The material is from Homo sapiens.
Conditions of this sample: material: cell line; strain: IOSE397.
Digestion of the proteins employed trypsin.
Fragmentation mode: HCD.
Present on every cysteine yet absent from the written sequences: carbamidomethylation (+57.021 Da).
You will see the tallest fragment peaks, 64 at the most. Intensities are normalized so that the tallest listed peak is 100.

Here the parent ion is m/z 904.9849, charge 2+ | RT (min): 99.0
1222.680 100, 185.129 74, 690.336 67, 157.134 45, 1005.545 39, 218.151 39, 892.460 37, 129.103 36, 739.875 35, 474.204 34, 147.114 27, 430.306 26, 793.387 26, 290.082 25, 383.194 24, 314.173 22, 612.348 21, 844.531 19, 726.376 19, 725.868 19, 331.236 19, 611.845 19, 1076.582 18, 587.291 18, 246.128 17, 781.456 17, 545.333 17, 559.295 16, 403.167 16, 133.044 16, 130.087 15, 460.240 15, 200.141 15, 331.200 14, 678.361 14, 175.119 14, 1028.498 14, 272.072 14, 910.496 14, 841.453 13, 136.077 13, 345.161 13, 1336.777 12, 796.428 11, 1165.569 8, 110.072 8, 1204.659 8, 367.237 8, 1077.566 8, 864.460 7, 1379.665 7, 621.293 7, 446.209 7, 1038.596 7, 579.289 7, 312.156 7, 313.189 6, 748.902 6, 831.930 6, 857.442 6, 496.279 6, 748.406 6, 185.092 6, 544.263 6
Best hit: ALECLPSKEHVDVIAK
Est. probability: 99%
Lower-ranked matches: none
Monoisotopic mass: 1807.9502 Da; Intensity explained: 69%; Protein's organism: Homo sapiens; Residues whose order the peaks leave open: A1-L2, P6-S7
What each peak is: immonium H = 110.072; y(1)-H2O = 129.103; y(1)-NH3 = 130.087; immonium C(cam) = 133.044; y(1) = 147.114; a(2) = 157.134; int. PS = 185.092; b(2) = 185.129; y(2)-H2O = 200.141; y(2) = 218.151; int. EC-H2O = 272.072; int. EC = 290.082; int. PSK = 313.189; b(3) = 314.173; y(3) = 331.236; int. LEC = 403.167; y(4) = 430.306; a(4) = 446.209; b(4) = 474.204; y(5) = 545.333; a(5) = 559.295; int. PSKEH = 579.289; b(5) = 587.291; y(11)++ = 611.845; y(11)++ M+1 = 612.348; int. PSKEHV = 678.361; b(12)++ = 690.336; b(13)++ = 739.875; y(13)++ = 748.406; y(13)++ M+1 = 748.902; y(7) = 781.456; b(15)++ = 831.930; y(8) = 910.496; b(9) = 1028.498; y(9) = 1038.596; b(10) = 1165.569; y(11)-H2O = 1204.659; y(11) = 1222.680; b(12) = 1379.665